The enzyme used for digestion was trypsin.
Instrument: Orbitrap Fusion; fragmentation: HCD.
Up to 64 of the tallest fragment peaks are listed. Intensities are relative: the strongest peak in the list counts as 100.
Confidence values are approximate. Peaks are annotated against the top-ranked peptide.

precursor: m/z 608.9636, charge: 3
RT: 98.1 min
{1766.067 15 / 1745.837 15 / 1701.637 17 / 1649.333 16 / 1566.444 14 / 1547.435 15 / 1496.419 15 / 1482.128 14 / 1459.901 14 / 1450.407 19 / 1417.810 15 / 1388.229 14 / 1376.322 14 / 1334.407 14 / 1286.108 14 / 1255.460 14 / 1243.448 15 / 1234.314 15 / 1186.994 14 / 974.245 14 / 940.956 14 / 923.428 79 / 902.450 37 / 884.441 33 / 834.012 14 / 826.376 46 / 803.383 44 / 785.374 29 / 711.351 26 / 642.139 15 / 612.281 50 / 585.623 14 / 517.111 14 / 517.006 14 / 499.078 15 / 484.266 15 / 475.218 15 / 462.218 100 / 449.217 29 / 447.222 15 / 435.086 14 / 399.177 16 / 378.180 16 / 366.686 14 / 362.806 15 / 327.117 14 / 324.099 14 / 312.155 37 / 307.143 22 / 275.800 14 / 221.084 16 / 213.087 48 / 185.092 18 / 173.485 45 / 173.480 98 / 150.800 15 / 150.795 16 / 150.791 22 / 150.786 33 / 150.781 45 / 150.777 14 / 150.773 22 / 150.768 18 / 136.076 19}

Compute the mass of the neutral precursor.
1823.869 Da, the result of (m/z minus 1.00728) times 3.

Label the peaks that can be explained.
y2 +C(cam)K	307.14
y3 +A	378.18
y4 +A	449.22
y5 +Y	612.28
y6 +V	711.35
y7 +D	826.38
y8 +P	923.43
y8^2+	462.22
b4	399.18
b8	803.38
b9 +V	902.45
b8-H2O	785.37
int VPD	312.16
int PDVY	475.22
immonium Y	136.08

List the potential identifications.
GFGHIGFSVPDVYAAC(cam)K (prob. 0.99)